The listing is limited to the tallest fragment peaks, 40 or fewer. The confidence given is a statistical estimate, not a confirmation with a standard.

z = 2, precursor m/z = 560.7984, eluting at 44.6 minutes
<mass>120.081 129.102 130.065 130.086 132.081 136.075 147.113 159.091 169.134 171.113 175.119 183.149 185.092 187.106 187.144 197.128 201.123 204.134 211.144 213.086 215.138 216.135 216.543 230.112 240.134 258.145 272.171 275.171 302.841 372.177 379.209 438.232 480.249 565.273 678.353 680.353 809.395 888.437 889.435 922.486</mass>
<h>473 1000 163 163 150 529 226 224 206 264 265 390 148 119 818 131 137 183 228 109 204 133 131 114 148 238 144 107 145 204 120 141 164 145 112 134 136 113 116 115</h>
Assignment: TPLEELYQK (high)
Formula: C51H81N11O17
Monoisotopic mass: 1119.5812 Da
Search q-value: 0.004
Precursor neutral mass: 1119.582 Da
Peptide ends: one end was not made by the enzyme
Ion assignments: 129.102: y1-H2O+, 130.086: y1-NH3+, 136.075: imm(Y), 147.113: y1+, 171.113: a2+, 258.145: y2-NH3+, 275.171: y2+, 372.177: int. LEE, 438.232: y3+, 680.353: y5+, 809.395: y6+, 922.486: y7+

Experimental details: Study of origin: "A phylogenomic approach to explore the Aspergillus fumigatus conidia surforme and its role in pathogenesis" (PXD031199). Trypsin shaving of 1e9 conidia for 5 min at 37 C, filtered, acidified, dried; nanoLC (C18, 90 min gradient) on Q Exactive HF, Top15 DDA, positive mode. The sample: material: conidial surface peptides (trypsin shaving); medium: potato dextrose agar. Protease: trypsin. Instrument for these spectra: Q Exactive HF.